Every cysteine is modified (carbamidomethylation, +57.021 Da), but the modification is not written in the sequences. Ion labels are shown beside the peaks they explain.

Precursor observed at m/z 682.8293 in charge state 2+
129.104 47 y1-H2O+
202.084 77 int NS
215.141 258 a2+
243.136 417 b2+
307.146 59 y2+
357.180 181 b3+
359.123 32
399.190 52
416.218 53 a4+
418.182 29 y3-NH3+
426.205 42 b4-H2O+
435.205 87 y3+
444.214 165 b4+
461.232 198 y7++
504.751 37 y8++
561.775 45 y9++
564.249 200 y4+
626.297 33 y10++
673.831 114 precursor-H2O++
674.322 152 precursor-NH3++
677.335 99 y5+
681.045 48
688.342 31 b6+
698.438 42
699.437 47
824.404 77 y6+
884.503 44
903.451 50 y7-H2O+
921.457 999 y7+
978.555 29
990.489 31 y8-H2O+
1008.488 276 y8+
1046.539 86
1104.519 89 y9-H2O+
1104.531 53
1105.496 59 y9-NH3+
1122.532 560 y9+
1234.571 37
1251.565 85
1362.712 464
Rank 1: LENSPFIEQCK (confidence 99%)
Molecular formula: C59H93N15O20S
Theoretical neutral mass: 1363.6442 Da
Precursor error: -0.1 ppm
Share of listed intensity explained: 81%
Cleavages seen: 9 of 10
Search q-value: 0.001
Measured neutral mass: 1363.644 Da
Order not fixed by the main ion series: C10-K11

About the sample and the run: The sample was taken from Diplonema papillatum. The peptides result from digestion with trypsin. What were the spectra measured on? LTQ Orbitrap Elite. Note that fragments of known charge are reported as if singly charged.